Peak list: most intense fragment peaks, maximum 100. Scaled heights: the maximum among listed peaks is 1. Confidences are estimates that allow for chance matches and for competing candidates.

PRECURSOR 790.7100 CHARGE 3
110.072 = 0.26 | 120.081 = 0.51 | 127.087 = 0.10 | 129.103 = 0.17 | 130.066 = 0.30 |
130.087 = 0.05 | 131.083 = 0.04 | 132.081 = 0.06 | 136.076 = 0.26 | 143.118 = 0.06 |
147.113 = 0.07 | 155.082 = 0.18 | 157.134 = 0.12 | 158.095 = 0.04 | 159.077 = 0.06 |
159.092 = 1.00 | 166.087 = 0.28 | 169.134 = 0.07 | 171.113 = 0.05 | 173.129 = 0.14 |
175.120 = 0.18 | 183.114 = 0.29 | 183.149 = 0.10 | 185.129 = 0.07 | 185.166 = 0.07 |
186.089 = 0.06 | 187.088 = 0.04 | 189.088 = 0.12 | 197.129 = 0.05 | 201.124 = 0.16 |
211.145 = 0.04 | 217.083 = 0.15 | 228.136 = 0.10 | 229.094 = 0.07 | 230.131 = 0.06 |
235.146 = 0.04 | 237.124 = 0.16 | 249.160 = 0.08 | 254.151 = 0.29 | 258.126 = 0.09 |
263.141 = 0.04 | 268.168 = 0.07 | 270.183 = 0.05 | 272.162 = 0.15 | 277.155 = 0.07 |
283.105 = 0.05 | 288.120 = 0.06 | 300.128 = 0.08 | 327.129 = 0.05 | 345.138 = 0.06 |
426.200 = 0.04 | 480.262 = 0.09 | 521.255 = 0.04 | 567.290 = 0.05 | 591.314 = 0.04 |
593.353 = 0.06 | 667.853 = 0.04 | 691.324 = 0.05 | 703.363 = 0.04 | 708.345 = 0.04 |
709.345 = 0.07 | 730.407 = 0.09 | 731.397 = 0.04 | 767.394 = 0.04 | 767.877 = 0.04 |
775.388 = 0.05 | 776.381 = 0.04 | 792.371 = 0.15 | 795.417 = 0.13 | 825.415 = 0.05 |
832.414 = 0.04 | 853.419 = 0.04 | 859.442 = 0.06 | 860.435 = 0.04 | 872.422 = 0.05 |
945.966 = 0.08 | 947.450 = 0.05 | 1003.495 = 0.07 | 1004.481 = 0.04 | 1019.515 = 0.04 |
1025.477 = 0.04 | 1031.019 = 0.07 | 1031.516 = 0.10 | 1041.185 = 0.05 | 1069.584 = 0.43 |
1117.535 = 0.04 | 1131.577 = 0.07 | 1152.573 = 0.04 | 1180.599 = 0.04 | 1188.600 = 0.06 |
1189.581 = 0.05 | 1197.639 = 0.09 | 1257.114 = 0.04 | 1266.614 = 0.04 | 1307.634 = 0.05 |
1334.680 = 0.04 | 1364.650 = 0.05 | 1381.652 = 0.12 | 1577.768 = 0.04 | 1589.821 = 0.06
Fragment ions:
166.087	y1 +F
237.124	y2 +A
792.371	y14 2+
155.082	b2 +GP
268.168	b3 +I
1152.573	b10
1266.614	b11 +N
1381.652	b12 +D
691.324	b12 2+
1577.768	b14 +PV
127.087	a2
327.129	internal NDP
426.200	internal NDPV
567.290	internal PVANNA
110.072	H immonium
120.081	F immonium
136.076	Y immonium
159.092	W immonium
Potential peptides:
1) GPIENLYDHINDPVANNAWAF: fairly high, 90%
Modifications: none
Explained intensity: 34%
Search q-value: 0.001
Observed mass: 2369.108 Da
Residues whose order the peaks leave open: G1-P2, E4-Y7, D8-I10, P13-V14, A15-W19

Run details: Digested with trypsin. Peptides were fragmented with HCD.